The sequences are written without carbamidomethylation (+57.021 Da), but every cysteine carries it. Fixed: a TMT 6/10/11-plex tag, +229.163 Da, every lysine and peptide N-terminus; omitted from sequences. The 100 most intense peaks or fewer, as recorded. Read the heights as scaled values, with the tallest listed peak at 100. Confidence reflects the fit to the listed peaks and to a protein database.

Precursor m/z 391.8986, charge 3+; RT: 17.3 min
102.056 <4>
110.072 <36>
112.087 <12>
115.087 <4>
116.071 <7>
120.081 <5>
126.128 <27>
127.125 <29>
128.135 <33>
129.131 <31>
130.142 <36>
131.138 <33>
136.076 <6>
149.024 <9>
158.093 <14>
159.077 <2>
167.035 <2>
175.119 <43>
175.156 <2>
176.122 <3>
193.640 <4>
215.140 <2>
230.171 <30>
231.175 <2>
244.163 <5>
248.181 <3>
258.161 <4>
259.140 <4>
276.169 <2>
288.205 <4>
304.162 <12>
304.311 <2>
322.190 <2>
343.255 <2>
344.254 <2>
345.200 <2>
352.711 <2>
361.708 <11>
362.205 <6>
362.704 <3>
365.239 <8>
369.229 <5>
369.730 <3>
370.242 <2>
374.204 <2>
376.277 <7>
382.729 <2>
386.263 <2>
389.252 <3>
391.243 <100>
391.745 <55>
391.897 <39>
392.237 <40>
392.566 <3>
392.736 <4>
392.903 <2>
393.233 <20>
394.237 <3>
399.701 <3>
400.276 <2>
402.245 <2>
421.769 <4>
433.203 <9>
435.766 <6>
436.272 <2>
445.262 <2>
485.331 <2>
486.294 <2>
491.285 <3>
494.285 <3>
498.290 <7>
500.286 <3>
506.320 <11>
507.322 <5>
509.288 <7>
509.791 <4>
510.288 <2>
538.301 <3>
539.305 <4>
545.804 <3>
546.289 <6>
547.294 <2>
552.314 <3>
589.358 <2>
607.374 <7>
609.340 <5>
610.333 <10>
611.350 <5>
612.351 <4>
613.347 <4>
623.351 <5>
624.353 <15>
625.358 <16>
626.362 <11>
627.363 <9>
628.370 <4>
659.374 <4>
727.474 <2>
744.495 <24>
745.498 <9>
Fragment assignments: 175.12 = y1 +R | 304.16 = y2 +E | 433.20 = y3 +E | 546.29 = y4 +L | 659.37 = y5 +I | 193.64 = b1 2+ +R | 258.16 = b2 2+ +E | 435.77 = b5 2+ +ILE | 500.29 = b6 2+ +E | 158.09 = y1-NH3 | 498.29 = b2-NH3 | 491.29 = b6-H2O 2+ | 391.90 = p 3+ | 102.06 = imm E | 112.09 = imm R-NH3 | 230.17 = cleaved tag | 126.13 = reporter ion | 127.13 = reporter ion | 128.14 = reporter ion | 129.13 = reporter ion | 130.14 = reporter ion | 131.14 = reporter ion | 176.12 = y1 isotope | 231.18 = cleaved tag isotope | 436.27 = b5 2+ isotope | 547.29 = y4 isotope
Shortlist: {"REILEER": "90%", "ERLLEER": "5%"}
More than one sequence is compatible with the scan.
Error: +2.0 ppm
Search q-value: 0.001
Observed mass: 1172.674 Da

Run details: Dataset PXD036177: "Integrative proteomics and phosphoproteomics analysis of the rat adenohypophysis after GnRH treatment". The sample was sourced from Rattus norvegicus. Peptides were generated by digestion with trypsin. Recorded with HCD fragmentation (instrument: Q Exactive HF).